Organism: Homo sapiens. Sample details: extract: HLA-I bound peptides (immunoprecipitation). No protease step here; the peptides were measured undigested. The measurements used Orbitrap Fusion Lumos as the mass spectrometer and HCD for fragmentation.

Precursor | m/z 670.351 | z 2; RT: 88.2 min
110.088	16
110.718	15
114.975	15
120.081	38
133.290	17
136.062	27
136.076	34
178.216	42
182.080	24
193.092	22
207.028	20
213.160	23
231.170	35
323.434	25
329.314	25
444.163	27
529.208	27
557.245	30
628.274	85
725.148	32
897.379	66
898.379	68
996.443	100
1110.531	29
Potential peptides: {"MPDNAVPGDVLVL": "90%"}
Mods: none
Calculated mass: 1338.6853 Da
Order taken from the database: M1-A5, P7-D9, V12-L13
Ion assignments: 996.443 (b10) | 628.274 (b6) | 898.379 (b9 M+1) | 897.379 (b9) | 231.170 (y2) | 529.208 (b5) | 213.160 (y2-H2O)